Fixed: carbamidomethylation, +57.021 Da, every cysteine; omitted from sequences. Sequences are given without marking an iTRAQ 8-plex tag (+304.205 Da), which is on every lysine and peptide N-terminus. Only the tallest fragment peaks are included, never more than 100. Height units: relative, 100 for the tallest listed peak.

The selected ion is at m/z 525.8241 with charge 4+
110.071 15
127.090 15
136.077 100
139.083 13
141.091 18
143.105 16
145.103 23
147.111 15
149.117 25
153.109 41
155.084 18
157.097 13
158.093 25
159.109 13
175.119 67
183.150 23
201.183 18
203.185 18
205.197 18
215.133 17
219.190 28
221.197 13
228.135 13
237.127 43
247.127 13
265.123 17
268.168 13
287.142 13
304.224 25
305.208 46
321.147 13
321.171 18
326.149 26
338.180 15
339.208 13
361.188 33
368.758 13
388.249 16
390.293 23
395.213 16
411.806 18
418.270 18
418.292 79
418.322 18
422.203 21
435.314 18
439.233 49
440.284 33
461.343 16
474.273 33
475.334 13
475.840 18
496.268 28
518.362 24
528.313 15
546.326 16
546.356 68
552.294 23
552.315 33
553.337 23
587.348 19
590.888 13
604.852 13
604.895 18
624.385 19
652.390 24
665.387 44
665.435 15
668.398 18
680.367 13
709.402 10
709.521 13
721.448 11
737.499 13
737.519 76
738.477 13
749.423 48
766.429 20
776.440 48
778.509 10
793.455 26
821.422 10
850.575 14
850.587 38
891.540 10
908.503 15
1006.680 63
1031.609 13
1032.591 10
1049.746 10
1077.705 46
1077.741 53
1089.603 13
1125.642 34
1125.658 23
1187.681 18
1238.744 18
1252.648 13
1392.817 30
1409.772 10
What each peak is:
ion	m/z
y1	175.119
y2	338.180
y3	439.233
y4	552.315
y5	665.387
y6	793.455
b1	737.519
b2	850.587
b3^2+	475.334
b4	1006.680
b5	1077.741
b6^2+	604.895
y1-NH3	158.093
y3-NH3	422.203
y6-NH3	776.440
a1	709.521
int(VGA)	228.135
immonium Y	136.077
Top candidate: KIVGAMVQIITYR (confidence 99%)
Matched intensity: 30%
Backbone bonds with an ion: 12 of 12
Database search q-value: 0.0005

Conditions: Sample from Felis catus. The sample: time: 7 days post-infection. Digestion: trypsin. What were the spectra measured on? TripleTOF 5600.